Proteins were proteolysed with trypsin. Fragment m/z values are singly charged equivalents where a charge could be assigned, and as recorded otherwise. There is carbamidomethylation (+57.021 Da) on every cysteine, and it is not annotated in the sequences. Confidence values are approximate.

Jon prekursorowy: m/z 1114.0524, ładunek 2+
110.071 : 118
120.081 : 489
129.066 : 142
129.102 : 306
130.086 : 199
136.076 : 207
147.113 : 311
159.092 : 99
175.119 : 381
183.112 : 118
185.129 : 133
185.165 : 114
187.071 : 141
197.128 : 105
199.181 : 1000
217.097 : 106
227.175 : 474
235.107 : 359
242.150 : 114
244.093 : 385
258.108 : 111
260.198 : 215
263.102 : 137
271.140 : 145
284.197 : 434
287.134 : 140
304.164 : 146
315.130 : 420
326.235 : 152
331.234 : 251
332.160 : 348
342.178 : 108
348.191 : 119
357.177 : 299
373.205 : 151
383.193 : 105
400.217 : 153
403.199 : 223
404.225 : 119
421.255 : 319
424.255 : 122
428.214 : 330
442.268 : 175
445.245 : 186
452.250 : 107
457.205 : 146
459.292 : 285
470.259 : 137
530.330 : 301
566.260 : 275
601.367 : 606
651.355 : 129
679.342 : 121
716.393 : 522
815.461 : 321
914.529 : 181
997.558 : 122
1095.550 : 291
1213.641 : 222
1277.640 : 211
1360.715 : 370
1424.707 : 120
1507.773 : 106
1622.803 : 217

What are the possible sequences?
  LIGADADFFSEM[+15.9949]VVDAAQAIK - very strong

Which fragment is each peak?
120.08 is Imm-F | 129.07 is GA internal | 129.10 is y1-H2O | 130.09 is y1-NH3 | 147.11 is y1 | 185.13 is AI internal | 187.07 is AD internal | 199.18 is a2 | 217.10 is FS-H2O internal | 227.18 is b2 | 235.11 is FS internal | 242.15 is IGA internal | 244.09 is GAD internal | 258.11 is ADA internal | 260.20 is y2 | 263.10 is DF internal | 271.14 is AAQ internal | 284.20 is b3 | 315.13 is GADA internal | 331.23 is y3 | 342.18 is AAQA internal | 357.18 is IGAD internal | 442.27 is y4-NH3 | 452.25 is b5-H2O | 459.29 is y4 | 470.26 is b5 | 530.33 is y5 | 601.37 is y6 | 716.39 is y7 | 815.46 is y8 | 914.53 is y9 | 1213.64 is y12-CH4SO | 1277.64 is y12 | 1360.72 is y13-CH4SO | 1424.71 is y13 | 1507.77 is y14-CH4SO | 1622.80 is y15-CH4SO

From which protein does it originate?
T-complex protein 1 subunit alpha (LOC118269738, A0A2H1X176, Spodoptera frugiperda), residues 163 to 183.

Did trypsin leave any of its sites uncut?
No missed sites.

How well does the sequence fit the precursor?
theoretical_mz=1114.0512; error=+1.1 ppm.

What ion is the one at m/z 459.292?
The signal at m/z 459.292 is annotated y4: the last 4 residues (QAIK), charge 1+.